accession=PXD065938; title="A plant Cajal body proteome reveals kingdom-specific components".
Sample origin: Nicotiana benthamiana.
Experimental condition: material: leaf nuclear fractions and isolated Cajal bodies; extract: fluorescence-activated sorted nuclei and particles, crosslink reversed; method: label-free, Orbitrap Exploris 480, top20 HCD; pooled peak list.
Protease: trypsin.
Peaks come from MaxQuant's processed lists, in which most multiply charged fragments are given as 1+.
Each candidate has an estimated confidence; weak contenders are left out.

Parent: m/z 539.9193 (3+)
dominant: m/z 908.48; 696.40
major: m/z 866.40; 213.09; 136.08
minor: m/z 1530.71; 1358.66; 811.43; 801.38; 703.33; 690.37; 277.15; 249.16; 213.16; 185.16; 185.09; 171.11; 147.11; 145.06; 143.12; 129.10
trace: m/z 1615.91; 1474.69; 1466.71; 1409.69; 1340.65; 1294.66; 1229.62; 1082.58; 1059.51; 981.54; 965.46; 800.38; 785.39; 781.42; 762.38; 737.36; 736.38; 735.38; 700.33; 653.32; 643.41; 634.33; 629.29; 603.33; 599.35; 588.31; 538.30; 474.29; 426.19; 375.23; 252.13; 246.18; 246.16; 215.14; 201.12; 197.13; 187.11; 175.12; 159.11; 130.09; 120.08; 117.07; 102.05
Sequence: SGDEM[+15.9949]TSLKDYVTR
Confidence: 99%
Modifications: oxidation on M5
Monoisotopic mass: 1616.7352 Da
Mass error: +0.5 ppm
Matched intensity: 17%
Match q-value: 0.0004
Fragment matches: 136.08 imm Y | 1530.71 y13 | 1358.66 y11 | 145.06 b2 | 1466.71 y13-CH4SO | 1229.62 y10 | 1409.69 y12-CH4SO | 117.07 a2 | 175.12 y1 | 653.32 y5 | 1340.65 y11-H2O | 1082.58 y9 | 1294.66 y11-CH4SO | 781.42 y6 | 981.54 y8 | 538.30 y4 | 102.05 imm E | 375.23 y3